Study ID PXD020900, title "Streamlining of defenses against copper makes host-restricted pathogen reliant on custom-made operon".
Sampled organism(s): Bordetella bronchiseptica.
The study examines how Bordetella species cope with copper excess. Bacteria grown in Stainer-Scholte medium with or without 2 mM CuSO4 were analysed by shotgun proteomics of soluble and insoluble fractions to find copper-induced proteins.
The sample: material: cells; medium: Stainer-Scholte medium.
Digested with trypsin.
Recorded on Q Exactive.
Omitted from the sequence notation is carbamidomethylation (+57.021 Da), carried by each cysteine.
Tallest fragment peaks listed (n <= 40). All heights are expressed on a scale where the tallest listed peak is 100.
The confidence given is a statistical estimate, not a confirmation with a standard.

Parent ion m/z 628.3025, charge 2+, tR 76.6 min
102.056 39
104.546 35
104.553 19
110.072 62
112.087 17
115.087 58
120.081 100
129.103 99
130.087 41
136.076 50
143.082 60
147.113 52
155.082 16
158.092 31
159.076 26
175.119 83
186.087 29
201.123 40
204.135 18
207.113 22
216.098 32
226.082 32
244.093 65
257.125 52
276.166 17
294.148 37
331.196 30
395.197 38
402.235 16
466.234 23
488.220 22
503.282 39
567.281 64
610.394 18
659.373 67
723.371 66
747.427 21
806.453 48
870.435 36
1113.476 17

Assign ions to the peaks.
y1 at 147.113, y2 at 294.148, y3 at 395.197, y4 at 466.234, y5 at 567.281, y7 at 723.371, y8 at 870.435, b2 at 143.082, b3 at 257.125, y1-H2O at 129.103, y1-NH3 at 130.087, y3-CH4SO at 331.196, y4-CH4SO at 402.235, y5-CH4SO at 503.282, y7-CH4SO at 659.373, a2 at 115.087, immonium E at 102.056, immonium F at 120.081

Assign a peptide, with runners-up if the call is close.
1. AANEFGVTATM(ox)K (prob. 99%)

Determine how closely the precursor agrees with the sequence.
Compared with the calculated m/z (628.3030), the error amounts to -0.8 ppm.

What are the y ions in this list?
y1, y2, y3, y4, y5, y7 and y8.